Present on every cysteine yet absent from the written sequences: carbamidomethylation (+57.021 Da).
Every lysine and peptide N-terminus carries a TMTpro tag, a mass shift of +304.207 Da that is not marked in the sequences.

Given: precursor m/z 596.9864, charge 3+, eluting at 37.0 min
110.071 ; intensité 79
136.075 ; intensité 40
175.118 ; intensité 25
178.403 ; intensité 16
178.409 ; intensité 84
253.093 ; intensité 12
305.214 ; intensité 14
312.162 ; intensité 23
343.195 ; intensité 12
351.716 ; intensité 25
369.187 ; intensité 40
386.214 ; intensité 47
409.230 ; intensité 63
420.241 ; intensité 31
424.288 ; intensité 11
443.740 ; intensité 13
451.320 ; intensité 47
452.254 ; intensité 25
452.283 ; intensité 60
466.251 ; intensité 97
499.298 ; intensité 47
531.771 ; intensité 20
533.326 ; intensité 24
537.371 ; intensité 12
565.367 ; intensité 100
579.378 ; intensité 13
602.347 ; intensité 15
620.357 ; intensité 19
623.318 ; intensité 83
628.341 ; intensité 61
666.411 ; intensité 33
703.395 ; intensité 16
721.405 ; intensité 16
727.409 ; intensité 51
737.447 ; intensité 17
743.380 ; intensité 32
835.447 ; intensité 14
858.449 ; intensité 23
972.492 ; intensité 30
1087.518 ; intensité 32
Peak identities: y1 at 175.118, y3 at 386.214, y4 at 499.298, y5 at 628.341, y6 at 727.409, y7 at 858.449, y8 at 972.492, y9 at 1087.518, b1 at 452.283, b2 at 565.367, b3^2 at 351.716, b4^2 at 409.230, b5^2 at 466.251, b6^2 at 531.771, y3-17 at 369.187, a1 at 424.288, a2 at 537.371, int. HD at 253.093, imm. H at 110.071, tag ion at 305.214
Ranked matches:
- FLHDNMVEIPNR [almost certain]
Chemical formula: C73[13C]7H126N20[15N]2O22S; Share of listed intensity explained: 60%; Backbone bonds with an ion: 10 of 11; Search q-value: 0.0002; Taxon: Homo sapiens; Observed mass: 1787.937 Da; Order not shown by the fragments: P10-N11

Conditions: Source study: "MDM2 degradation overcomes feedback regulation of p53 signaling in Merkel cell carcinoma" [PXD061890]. The sample was sourced from Homo sapiens. The sample was digested using trypsin. For these measurements the instrument was Orbitrap Fusion Lumos and fragmentation was done by HCD.